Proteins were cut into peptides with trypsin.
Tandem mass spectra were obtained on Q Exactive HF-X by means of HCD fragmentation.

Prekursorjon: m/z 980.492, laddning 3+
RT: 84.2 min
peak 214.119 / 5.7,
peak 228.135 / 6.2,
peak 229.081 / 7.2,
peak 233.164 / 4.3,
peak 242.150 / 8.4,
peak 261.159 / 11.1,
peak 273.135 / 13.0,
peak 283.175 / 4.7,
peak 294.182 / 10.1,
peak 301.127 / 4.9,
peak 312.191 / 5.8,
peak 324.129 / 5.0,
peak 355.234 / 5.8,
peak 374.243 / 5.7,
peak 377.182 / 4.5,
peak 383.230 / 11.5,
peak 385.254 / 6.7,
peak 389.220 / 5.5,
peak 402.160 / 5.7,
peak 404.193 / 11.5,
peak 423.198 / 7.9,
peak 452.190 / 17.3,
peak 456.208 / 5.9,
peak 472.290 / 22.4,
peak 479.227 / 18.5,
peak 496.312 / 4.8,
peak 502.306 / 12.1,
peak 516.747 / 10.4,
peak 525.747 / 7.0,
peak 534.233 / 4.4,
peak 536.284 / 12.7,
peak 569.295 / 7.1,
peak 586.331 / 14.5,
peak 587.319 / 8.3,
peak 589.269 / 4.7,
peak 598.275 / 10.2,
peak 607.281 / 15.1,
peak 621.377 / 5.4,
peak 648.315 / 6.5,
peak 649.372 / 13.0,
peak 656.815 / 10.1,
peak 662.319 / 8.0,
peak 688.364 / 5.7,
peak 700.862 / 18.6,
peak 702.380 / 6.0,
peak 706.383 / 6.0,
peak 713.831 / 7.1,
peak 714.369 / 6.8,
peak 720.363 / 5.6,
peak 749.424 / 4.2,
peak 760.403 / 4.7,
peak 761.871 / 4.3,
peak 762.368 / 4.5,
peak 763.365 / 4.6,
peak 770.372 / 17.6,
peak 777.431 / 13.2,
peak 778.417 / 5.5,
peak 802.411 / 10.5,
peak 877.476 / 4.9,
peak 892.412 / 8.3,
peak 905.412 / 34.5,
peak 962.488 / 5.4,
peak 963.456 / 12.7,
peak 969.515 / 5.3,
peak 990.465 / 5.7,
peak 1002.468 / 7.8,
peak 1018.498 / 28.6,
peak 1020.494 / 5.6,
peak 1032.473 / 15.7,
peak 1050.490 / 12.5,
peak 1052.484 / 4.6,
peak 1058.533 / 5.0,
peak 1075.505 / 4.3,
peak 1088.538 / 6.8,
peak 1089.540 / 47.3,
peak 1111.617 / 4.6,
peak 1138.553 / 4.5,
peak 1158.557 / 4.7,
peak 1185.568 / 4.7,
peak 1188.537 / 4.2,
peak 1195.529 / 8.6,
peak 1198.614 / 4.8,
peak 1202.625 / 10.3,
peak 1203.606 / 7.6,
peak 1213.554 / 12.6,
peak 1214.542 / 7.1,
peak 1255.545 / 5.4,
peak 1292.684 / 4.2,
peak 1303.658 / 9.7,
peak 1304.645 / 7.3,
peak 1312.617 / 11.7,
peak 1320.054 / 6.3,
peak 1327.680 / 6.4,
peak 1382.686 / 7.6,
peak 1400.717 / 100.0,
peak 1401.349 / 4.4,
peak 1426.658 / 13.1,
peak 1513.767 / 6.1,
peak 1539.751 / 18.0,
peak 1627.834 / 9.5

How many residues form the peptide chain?
It has 27 residues.

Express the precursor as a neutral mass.
2938.454 Da = 3 × (m/z − 1.00728).

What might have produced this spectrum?
1. ADHQPLTEASYVNLPTIALCNTDSPLR, probability 99%

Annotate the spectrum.
214.12,int. VN
228.14,y4-NH3++
294.18,int. PLT-H2O
312.19,int. PLT
324.13,b3
377.18,int. YVN
383.23,int. PTIA
385.25,y3
452.19,b4
472.29,y4
496.31,int. PTIAL
516.75,b10-H2O++
525.75,b10++
569.30,y5-H2O
587.32,y5
598.28,b11-H2O++
607.28,b11++
656.82,b12++
662.32,b6
688.36,y6
700.86,y13++
713.83,b13++
761.87,b14-NH3++
762.37,b14-NH3++ isotope
763.37,b7
770.37,b14++
802.41,y7
892.41,b8
905.41,y8
963.46,b9
1018.50,y9
1032.47,b10-H2O
1050.49,b10
1089.54,y10
1195.53,b11-H2O
1202.63,y11
1213.55,b11
1303.66,y12
1312.62,b12
1382.69,y13-H2O
1400.72,y13
1426.66,b13
1539.75,b14
1627.83,y15

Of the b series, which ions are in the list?
b3, b4, b6, b7, b8, b9, b10, b11, b12, b13 and b14.

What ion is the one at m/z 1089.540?
The m/z 1089.540 peak is y10, meaning the last 10 residues (ALCNTDSPLR), charge 1+.